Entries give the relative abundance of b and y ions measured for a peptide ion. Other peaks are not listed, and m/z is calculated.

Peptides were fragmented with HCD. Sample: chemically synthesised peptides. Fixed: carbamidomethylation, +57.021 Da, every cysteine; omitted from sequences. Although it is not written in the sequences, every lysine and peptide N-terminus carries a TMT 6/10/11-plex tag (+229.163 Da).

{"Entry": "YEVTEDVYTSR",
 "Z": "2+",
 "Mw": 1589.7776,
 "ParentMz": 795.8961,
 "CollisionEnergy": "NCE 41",
 "peaks": [[1416.673, 3, "b10"], [1198.559, 8, "y10"], [1069.516, 9, "y9"], [1065.530, 13, "b7"], [970.448, 8, "y8"], [966.462, 100, "b6"], [869.400, 4, "y7"], [851.435, 15, "b5"], [740.357, 14, "y6"], [722.392, 24, "b4"], [625.330, 84, "y5"], [621.345, 34, "b3"], [526.262, 15, "y4"], [522.276, 72, "b2"], [393.234, 36, "b1"], [363.199, 9, "y3"], [262.151, 16, "y2"], [175.119, 64, "y1"]]}

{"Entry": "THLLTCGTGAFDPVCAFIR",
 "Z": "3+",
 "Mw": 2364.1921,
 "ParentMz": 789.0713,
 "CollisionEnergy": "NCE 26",
 "peaks": [[1570.714, 2, "y14"], [1503.746, 3, "b12"], [1410.683, 5, "y13"], [1353.662, 3, "y12"], [1252.614, 14, "y11"], [1241.651, 6, "b10"], [1195.593, 9, "y10"], [1170.614, 2, "b9"], [1124.556, 32, "y9"], [1113.592, 3, "b8"], [1012.545, 6, "b7"], [977.487, 43, "y8"], [955.523, 4, "b6"], [930.453, 2, "b15(2+)"], [862.460, 100, "y7"], [836.385, 3, "y15(2+)"], [800.903, 2, "b13(2+)"], [795.493, 19, "b5"], [785.861, 3, "y14(2+)"], [765.408, 6, "y6"], [752.377, 48, "b12(2+)"], [694.863, 10, "b11(2+)"], [694.445, 27, "b4"], [677.335, 2, "y12(2+)"], [666.339, 14, "y5"], [621.329, 72, "b10(2+)"], [585.811, 64, "b9(2+)"], [581.361, 16, "b3"], [557.300, 18, "b8(2+)"], [506.776, 19, "b7(2+)"], [506.309, 6, "y4"], [489.247, 7, "y8(2+)"], [478.265, 11, "b6(2+)"], [468.277, 15, "b2"], [435.271, 7, "y3"], [431.734, 32, "y7(2+)"], [398.250, 8, "b5(2+)"], [347.726, 10, "b4(2+)"], [291.184, 12, "b3(2+)"], [288.203, 4, "y2"], [175.119, 7, "y1"]]}

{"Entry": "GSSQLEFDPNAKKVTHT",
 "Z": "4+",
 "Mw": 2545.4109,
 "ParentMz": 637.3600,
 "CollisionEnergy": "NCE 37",
 "peaks": [[1093.536, 12, "b8"], [979.559, 2, "y13(2+)"], [978.509, 1, "b7"], [923.017, 6, "y12(2+)"], [858.496, 11, "y11(2+)"], [831.441, 20, "b6"], [784.962, 11, "y10(2+)"], [764.105, 1, "b15(3+)"], [730.423, 3, "b14(3+)"], [727.448, 81, "y9(2+)"], [702.398, 29, "b5"], [678.922, 7, "y8(2+)"], [621.900, 7, "y7(2+)"], [589.314, 100, "b4"], [586.382, 4, "y6(2+)"], [572.666, 1, "y11(3+)"], [523.644, 2, "y10(3+)"], [485.301, 29, "y9(3+)"], [461.256, 27, "b3"], [457.241, 2, "y4"], [452.950, 1, "y8(3+)"], [374.224, 10, "b2"], [358.172, 6, "y3"], [287.192, 3, "b1"], [257.124, 14, "y2"], [129.066, 4, "y2(2+)"], [120.066, 2, "y1"]]}

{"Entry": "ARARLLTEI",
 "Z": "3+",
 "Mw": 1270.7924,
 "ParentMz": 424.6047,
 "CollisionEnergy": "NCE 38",
 "peaks": [[815.499, 5, "y7"], [588.360, 3, "y5"], [570.856, 30, "b8(2+)"], [528.346, 5, "b3"], [506.335, 24, "b7(2+)"], [455.811, 22, "b6(2+)"], [399.269, 24, "b5(2+)"], [342.727, 38, "b4(2+)"], [301.207, 8, "b1"], [229.158, 35, "b2(2+)"], [132.102, 100, "y1"]]}

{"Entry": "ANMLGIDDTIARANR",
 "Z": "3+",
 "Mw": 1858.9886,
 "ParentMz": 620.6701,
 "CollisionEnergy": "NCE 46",
 "peaks": [[1201.628, 1, "y11"], [1059.534, 6, "b8"], [944.507, 4, "b7"], [916.496, 2, "y8"], [829.480, 3, "b6"], [801.469, 5, "y7"], [786.424, 2, "b13(2+)"], [723.380, 2, "y13(2+)"], [716.396, 45, "b5"], [700.421, 2, "y6"], [659.375, 26, "b4"], [657.860, 1, "y12(2+)"], [601.318, 4, "y11(2+)"], [587.337, 3, "y5"], [546.291, 74, "b3"], [458.752, 17, "y8(2+)"], [415.250, 100, "b2"], [401.238, 37, "y7(2+)"], [360.199, 20, "y3"], [350.714, 5, "y6(2+)"], [301.207, 29, "b1"], [294.172, 3, "y5(2+)"], [289.162, 6, "y2"], [258.654, 2, "y4(2+)"], [175.119, 47, "y1"]]}

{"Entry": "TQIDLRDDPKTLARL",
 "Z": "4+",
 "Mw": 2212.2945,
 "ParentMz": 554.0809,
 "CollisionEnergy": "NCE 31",
 "peaks": [[687.387, 24, "b4"], [593.817, 16, "b8(2+)"], [514.345, 29, "y7(2+)"], [509.645, 100, "y11(3+)"], [471.951, 8, "y10(3+)"]]}

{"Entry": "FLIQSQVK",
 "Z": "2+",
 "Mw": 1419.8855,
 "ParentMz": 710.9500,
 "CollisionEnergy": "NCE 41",
 "peaks": [[1045.624, 7, "b7"], [1044.661, 10, "y7"], [946.556, 15, "b6"], [931.577, 14, "y6"], [818.493, 34, "y5"], [731.465, 29, "b4"], [690.435, 32, "y4"], [603.407, 57, "b3"], [490.323, 91, "b2"], [475.344, 30, "y2"], [377.239, 100, "b1"], [376.276, 52, "y1"]]}

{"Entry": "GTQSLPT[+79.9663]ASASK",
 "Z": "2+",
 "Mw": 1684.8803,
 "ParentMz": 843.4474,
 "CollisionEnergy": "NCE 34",
 "peaks": [[970.481, 9, "y7"], [716.414, 100, "b5"], [692.414, 30, "y5"], [621.377, 25, "y4"], [603.330, 70, "b4"], [534.345, 15, "y3"], [516.298, 29, "b3"], [463.308, 19, "y2"], [388.239, 14, "b2"], [376.276, 35, "y1"], [287.192, 8, "b1"]]}

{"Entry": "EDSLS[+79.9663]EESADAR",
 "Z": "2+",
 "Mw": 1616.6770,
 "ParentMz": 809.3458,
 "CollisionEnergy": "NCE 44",
 "peaks": [[674.356, 6, "b4"], [648.295, 5, "y6"], [561.272, 15, "b3"], [519.252, 7, "y5"], [474.240, 28, "b2"], [432.220, 2, "y4"], [361.183, 4, "y3"], [359.213, 14, "b1"], [246.156, 100, "y2"], [175.119, 41, "y1"]]}

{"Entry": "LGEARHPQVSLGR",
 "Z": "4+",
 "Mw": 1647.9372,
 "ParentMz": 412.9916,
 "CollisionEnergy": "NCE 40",
 "peaks": [[756.457, 22, "b5"], [709.409, 3, "b11(2+)"], [659.383, 18, "y6"], [600.355, 26, "b4"], [559.817, 6, "b8(2+)"], [531.325, 45, "y5"], [529.318, 51, "b3"], [495.788, 6, "b7(2+)"], [447.261, 25, "b6(2+)"], [432.257, 62, "y4"], [400.276, 18, "b2"], [378.732, 100, "b5(2+)"], [345.224, 15, "y3"], [343.254, 22, "b1"], [298.503, 3, "y8(3+)"], [232.140, 23, "y2"], [175.119, 55, "y1"]]}

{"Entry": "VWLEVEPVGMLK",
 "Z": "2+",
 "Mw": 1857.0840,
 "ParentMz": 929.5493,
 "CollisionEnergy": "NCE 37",
 "peaks": [[1529.860, 15, "y11"], [1482.823, 4, "b11"], [1369.739, 3, "b10"], [1343.781, 13, "y10"], [1238.698, 4, "b9"], [1230.697, 23, "y9"], [1181.677, 7, "b8"], [1101.654, 18, "y8"], [1082.608, 4, "b7"], [1002.586, 26, "y7"], [985.556, 62, "b6"], [873.543, 100, "y6"], [856.513, 30, "b5"], [776.490, 5, "y5"], [757.445, 69, "b4"], [677.422, 42, "y4"], [628.402, 32, "b3"], [620.400, 9, "y3"], [515.318, 51, "b2"], [489.360, 26, "y2"], [376.276, 56, "y1"], [329.239, 79, "b1"]]}

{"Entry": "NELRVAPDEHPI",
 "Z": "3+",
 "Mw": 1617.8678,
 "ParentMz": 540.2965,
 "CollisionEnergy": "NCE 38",
 "peaks": [[1253.669, 9, "b9"], [1124.626, 7, "b8"], [912.546, 2, "b6"], [707.336, 1, "y6"], [695.867, 29, "b10(2+)"], [627.338, 76, "b9(2+)"], [586.340, 2, "b3"], [573.817, 1, "y10(2+)"], [562.817, 90, "b8(2+)"], [505.303, 1, "b7(2+)"], [495.256, 2, "y4"], [473.256, 12, "b2"], [456.777, 5, "b6(2+)"], [421.258, 2, "b5(2+)"], [371.724, 5, "b4(2+)"], [366.214, 1, "y3"], [354.172, 1, "y6(2+)"], [344.213, 2, "b1"], [229.155, 100, "y2"]]}

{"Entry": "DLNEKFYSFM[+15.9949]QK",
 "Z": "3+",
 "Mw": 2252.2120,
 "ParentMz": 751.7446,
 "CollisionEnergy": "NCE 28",
 "peaks": [[1048.533, 88, "y6"], [955.018, 12, "y11(2+)"], [885.470, 12, "y5"], [801.932, 38, "b9(2+)"], [728.398, 75, "b8(2+)"], [701.367, 25, "b4"], [684.882, 100, "b7(2+)"], [651.370, 12, "y3"], [603.350, 75, "b6(2+)"], [529.816, 50, "b5(2+)"], [504.334, 25, "y2"], [458.281, 12, "b2"], [376.276, 38, "y1"], [345.197, 50, "b1"]]}